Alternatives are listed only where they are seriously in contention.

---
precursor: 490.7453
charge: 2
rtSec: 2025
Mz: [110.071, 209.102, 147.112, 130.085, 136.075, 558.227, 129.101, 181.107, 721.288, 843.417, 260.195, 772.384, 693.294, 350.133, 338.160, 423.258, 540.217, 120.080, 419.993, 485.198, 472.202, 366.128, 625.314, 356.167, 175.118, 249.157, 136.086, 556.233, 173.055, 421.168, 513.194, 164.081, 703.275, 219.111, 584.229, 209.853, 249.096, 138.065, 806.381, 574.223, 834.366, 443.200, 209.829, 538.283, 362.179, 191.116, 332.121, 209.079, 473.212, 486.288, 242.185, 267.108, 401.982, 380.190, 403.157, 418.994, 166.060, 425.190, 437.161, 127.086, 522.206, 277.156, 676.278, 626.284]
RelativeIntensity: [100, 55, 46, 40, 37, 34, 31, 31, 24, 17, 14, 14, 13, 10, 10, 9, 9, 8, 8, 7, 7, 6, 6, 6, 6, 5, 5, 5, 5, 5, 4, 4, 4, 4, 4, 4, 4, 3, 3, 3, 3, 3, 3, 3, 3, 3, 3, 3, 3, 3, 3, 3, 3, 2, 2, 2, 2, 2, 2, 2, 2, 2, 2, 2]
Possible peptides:
* HAFSDYLK: 99%
Formula: C46H65N11O13
Calculated mass: 979.4763 Da
Error: -0.3 ppm
Share of listed intensity explained: 84%
Cleavages seen: 7 of 7
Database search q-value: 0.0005
Observed mass: 979.476 Da
Order not shown by the fragments: none
Peak assignments: 110.071: imm H, 209.102: b2, 147.112: y1, 130.085: y1-NH3, 136.075: imm Y, 558.227: b5, 129.101: y1-H2O, 181.107: a2, 721.288: b6, 843.417: y7, 260.195: y2, 772.384: y6, 693.294: a6, 350.133: FSD internal, 338.160: b3-H2O, 423.258: y3, 540.217: b5-H2O, 120.080: imm F, 366.128: SDY internal, 625.314: y5, 356.167: b3, 421.168: AFSD internal, 513.194: FSDY internal, 703.275: b6-H2O, 219.111: AF internal, 806.381: a7, 834.366: b7, 443.200: b4, 538.283: y4, 191.116: AF-CO internal, 332.121: FSD-H2O internal, 242.185: y2-H2O, 425.190: b4-H2O

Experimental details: Digestion protease: trypsin. Spectra from Q Exactive HF-X.